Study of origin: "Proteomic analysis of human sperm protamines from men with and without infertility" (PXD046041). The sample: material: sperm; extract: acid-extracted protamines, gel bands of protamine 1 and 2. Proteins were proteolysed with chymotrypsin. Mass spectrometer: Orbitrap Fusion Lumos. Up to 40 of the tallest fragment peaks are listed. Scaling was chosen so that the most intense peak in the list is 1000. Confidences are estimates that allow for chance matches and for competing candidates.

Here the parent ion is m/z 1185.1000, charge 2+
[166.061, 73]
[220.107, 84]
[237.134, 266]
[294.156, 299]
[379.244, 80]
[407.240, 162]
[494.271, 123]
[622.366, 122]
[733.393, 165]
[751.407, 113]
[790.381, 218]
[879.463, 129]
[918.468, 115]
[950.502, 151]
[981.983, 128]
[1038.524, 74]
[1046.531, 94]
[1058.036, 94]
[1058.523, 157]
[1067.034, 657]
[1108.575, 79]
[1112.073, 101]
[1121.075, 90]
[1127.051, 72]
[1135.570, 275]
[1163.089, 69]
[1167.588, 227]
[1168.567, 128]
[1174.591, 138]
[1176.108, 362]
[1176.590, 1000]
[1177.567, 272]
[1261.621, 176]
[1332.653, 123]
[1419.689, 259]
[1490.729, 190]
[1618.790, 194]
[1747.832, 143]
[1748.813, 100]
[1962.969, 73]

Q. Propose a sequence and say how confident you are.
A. VHGLSKEQASASGAQKGRTQGGSQ
ID confidence: 0.99

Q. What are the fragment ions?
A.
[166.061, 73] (n/a)
[220.107, 84] (n/a)
[237.134, 266] (b_2)
[294.156, 299] (b_3)
[379.244, 80] (a_4)
[407.240, 162] (b_4)
[494.271, 123] (b_5)
[622.366, 122] (b_6)
[733.393, 165] (b_7-H2O)
[751.407, 113] (b_7)
[790.381, 218] (y_8)
[879.463, 129] (b_8)
[918.468, 115] (y_9)
[950.502, 151] (b_9)
[981.983, 128] (y_20^2+)
[1038.524, 74] (y_21^2+)
[1046.531, 94] (y_10)
[1058.036, 94] (y_22-H2O^2+)
[1058.523, 157] (y_22-NH3^2+)
[1067.034, 657] (y_22^2+)
[1108.575, 79] (b_11)
[1112.073, 101] (b_23^2+)
[1121.075, 90] (n/a)
[1127.051, 72] (y_23-NH3^2+)
[1135.570, 275] (y_23^2+)
[1163.089, 69] (n/a)
[1167.588, 227] (n/a)
[1168.567, 128] (n/a)
[1174.591, 138] (y_12)
[1176.108, 362] (n/a)
[1176.590, 1000] (prec-NH3^2+)
[1177.567, 272] (n/a)
[1261.621, 176] (y_13)
[1332.653, 123] (y_14)
[1419.689, 259] (y_15)
[1490.729, 190] (y_16)
[1618.790, 194] (y_17)
[1747.832, 143] (y_18)
[1748.813, 100] (n/a)
[1962.969, 73] (y_20)

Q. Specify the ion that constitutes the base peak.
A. The m/z 1176.590 peak is prec-NH3^2+, meaning the whole peptide after loss of ammonia.

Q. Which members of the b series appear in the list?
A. b2, b3, b4, b5, b6, b7, b8, b9, b11 and b23.